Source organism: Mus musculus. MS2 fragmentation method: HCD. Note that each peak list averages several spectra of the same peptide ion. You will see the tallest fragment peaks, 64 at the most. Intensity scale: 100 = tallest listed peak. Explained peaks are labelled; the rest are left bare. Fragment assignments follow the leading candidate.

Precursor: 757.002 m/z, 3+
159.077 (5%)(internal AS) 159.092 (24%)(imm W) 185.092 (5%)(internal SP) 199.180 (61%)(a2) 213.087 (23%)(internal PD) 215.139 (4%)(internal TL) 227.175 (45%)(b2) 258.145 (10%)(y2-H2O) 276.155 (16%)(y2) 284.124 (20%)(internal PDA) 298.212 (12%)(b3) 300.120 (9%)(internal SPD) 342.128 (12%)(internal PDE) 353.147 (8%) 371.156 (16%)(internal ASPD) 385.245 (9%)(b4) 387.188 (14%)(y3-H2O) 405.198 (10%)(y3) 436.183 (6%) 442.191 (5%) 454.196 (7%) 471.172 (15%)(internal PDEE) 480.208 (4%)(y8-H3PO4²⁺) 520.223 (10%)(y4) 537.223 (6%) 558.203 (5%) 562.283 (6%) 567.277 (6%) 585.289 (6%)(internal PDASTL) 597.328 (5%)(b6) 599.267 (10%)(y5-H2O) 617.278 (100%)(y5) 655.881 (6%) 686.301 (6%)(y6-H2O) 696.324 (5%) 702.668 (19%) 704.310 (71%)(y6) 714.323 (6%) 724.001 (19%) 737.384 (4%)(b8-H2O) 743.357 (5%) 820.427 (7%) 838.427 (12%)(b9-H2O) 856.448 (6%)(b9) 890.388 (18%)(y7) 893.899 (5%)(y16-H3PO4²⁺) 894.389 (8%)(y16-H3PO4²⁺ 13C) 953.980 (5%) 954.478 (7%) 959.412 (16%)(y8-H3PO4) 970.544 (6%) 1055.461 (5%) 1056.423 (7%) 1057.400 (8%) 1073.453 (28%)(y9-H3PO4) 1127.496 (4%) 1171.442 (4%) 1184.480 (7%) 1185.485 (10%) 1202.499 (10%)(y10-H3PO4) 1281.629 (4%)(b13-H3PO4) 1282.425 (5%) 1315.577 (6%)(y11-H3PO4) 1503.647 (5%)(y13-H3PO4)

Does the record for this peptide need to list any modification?
Yes, it has phosphorylation on S13.

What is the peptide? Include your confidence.
LLASPDASTLENS(ph)WSPDEEK [near certain, 98%]

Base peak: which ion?
m/z 617.278 = y5; the last 5 residues (PDEEK), charge 1+.

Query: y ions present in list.
y2, y3, y4, y5, y6 and y7.

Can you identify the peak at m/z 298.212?
m/z 298.212 is assigned as b3, that is, the first 3 residues (LLA), charge 1+.

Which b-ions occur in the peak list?
b2, b3, b4, b6 and b9.